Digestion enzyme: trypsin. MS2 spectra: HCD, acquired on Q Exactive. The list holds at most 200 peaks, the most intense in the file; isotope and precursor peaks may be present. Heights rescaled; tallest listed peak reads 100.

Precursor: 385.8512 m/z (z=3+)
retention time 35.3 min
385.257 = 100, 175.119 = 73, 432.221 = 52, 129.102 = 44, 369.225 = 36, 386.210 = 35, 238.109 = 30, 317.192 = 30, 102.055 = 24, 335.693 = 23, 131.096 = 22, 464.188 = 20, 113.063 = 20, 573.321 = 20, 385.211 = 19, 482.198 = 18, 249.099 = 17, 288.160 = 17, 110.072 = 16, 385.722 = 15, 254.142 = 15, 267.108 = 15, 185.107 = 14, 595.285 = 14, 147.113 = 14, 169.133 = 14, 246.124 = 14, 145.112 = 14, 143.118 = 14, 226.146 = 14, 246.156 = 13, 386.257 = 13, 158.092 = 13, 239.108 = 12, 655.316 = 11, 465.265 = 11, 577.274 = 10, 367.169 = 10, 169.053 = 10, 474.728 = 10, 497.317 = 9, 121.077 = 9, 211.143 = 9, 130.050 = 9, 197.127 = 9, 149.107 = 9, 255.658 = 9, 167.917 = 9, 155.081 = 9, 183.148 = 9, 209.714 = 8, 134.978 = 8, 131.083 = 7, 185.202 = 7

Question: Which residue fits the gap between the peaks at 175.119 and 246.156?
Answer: Observed 71.037, residue mass 71.037, matched to alanine (A).

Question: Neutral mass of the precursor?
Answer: 1154.532 Da, which is the difference m/z − 1.00728 multiplied by 3.

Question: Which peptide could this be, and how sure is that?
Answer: EHTNLEDAAR - near certain

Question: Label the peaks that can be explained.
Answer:
m/z 175.119: y1
m/z 246.156: y2
m/z 317.192: y3
m/z 432.221: y4
m/z 267.108: b2
m/z 482.198: b4
m/z 595.285: b5
m/z 158.092: y1-NH3
m/z 249.099: b2-H2O
m/z 464.188: b4-H2O
m/z 577.274: b5-H2O
m/z 102.055: a1
m/z 110.072: Imm-H